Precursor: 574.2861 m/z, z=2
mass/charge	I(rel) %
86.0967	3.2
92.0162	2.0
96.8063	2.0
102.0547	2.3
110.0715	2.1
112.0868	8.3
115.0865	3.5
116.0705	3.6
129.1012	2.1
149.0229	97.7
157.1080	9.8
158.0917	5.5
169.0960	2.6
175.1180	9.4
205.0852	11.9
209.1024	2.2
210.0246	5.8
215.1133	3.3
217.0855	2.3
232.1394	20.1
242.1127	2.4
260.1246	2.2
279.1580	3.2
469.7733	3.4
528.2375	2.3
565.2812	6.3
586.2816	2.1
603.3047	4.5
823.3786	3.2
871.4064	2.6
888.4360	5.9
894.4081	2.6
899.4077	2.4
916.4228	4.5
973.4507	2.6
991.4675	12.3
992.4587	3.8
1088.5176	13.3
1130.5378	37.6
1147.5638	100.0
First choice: RPAFMPSEGR
Confidence: confident, 99%
Modifications: none
Formula: C49H78N16O14S
Calculated mass: 1146.5604 Da
Bonds covered: 6 of 9
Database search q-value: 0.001
Measured neutral mass: 1146.558 Da
Order taken from the database: F4-M5, P6-E8
Ion assignments: p at 1147.56, y(2) at 232.14, y(9) at 991.47, y(1)-H2O at 157.11, y(1) at 175.12, R-NH3 immonium at 112.09, p-H2O++ at 565.28, a(8) at 888.44, y(1)-NH3 at 158.09, b(5) at 603.30, b(8) at 916.42, y(2)-NH3 at 215.11, y(7) at 823.38, b(9) at 973.45, y(8) at 894.41, b(8)-NH3 at 899.41, E immonium at 102.05, y(5)-NH3 at 528.24, b(5)-NH3 at 586.28

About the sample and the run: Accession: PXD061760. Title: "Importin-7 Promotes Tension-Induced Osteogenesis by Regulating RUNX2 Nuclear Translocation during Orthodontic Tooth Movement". The analysed material came from Rattus norvegicus. Experimental condition: material: bone marrow mesenchymal stem cells (lysate); pull-down: IgG control; extract: immunoprecipitate. Cleavage enzyme: trypsin. The measurements were made on Q Exactive. Fragments with a clear isotope pattern were recalculated as singly charged ions.